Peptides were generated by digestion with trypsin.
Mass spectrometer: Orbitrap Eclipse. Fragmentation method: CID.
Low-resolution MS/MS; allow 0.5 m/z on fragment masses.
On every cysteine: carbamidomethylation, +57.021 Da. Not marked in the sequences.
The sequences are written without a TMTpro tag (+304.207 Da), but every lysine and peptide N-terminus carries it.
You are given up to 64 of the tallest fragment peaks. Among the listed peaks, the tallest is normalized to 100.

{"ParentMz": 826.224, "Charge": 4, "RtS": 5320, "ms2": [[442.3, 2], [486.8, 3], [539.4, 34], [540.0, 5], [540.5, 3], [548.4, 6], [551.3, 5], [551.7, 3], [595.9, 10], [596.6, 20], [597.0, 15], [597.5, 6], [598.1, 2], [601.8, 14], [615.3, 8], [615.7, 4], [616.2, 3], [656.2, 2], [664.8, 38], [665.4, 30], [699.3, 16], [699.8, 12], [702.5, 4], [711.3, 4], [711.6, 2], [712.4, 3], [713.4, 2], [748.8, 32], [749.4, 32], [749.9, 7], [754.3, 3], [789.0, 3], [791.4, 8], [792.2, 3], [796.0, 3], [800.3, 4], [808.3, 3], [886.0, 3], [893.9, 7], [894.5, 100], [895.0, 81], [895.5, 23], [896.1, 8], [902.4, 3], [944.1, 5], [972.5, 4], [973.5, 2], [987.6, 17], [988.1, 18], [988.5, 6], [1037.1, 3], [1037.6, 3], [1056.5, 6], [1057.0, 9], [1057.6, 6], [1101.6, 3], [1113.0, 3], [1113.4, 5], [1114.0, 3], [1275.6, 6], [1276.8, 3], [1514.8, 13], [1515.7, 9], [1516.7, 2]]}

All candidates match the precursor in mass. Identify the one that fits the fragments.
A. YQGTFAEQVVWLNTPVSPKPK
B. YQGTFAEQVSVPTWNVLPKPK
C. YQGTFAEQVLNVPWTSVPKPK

Choose B, YQGTFAEQVSVPTWNVLPKPK. Count of matched b and y ions: 10 for A, 15 for B and 9 for C.

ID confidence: secure
Ions assigned:
y2	548.4
y4^2	539.4
y5^2	595.9
y7^2	702.5
y10^2	894.5
y10^3	597.0
y11^2	944.1
y12^2	988.1
y13^2	1037.1
b4	754.3
b6	972.5
b7	1101.6
b8^2	615.3
b9^2	664.8
b11	1514.8
b16^2	1056.5
b17^2	1113.0
b10-H2O^2	699.3
b11-H2O^2	748.8
b6 13C	973.5
b11 13C	1515.7